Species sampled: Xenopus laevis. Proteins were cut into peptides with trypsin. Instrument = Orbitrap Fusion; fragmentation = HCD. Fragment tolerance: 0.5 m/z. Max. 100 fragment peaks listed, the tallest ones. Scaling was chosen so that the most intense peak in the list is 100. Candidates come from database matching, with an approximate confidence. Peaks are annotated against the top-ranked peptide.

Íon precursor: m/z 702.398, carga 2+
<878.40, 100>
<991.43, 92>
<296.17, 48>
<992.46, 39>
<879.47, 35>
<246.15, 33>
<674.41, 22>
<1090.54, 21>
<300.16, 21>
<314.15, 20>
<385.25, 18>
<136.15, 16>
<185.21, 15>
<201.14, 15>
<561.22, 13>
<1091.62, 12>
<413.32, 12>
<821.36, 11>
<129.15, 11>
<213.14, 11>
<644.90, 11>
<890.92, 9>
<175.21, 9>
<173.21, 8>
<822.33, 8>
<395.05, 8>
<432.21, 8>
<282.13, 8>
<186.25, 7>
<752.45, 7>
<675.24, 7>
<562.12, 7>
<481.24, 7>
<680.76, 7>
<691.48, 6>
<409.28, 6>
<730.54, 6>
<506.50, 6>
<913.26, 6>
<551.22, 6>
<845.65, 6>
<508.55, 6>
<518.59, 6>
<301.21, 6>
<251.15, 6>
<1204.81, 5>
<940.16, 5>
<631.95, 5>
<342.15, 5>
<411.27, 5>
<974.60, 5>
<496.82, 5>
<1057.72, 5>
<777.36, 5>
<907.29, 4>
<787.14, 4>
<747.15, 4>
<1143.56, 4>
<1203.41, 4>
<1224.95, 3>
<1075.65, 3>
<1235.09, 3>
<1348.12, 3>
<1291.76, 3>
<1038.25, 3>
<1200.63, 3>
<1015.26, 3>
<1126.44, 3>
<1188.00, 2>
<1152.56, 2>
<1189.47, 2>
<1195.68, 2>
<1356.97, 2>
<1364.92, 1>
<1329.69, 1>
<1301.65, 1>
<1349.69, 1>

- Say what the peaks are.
  175.21 (y1 +R); 246.15 (y2 +A); 432.21 (y4 +AD); 561.22 (y5 +E); 674.41 (y6 +L); 821.36 (y7 +F); 411.27 (y7^2); 878.40 (y8 +G); 991.43 (y9 +L); 1090.54 (y10 +V); 201.14 (b2 +LS); 314.15 (b3 +L); 413.32 (b4 +V); 730.54 (b7 +LGF); 296.17 (b3-H2O); 173.21 (a2); 385.25 (a4); 675.24 (y6 iso1); 879.47 (y8 iso1); 992.46 (y9 iso1); 1091.62 (y10 iso1)

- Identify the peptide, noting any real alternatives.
  LSLVLGFLEADAR
Confidence: 0.99